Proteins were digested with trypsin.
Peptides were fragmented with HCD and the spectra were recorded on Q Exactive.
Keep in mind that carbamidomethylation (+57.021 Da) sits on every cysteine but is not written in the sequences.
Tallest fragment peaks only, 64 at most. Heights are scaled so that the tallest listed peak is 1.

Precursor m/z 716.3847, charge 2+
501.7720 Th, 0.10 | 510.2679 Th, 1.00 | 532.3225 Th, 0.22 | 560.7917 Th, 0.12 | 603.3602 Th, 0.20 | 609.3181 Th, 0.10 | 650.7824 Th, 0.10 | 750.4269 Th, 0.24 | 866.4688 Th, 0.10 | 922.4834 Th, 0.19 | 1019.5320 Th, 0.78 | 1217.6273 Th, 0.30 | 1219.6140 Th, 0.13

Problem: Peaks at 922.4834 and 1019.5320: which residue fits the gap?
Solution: Spacing 97.0486 -> proline (P), residue mass 97.0528.

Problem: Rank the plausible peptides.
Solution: TIPTPGDFAPLFR
Estimated confidence: secure

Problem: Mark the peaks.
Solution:
510.2679: y9^2+
532.3225: y4
560.7917: y10^2+
603.3602: y5
609.3181: y11^2+
750.4269: y6
922.4834: y8
1019.5320: y9
1217.6273: y11

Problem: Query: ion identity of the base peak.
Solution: The ion observed at m/z 510.2679 is y9^2+. It represents the last 9 residues (PGDFAPLFR), charge 2+.

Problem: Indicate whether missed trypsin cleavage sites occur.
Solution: None present.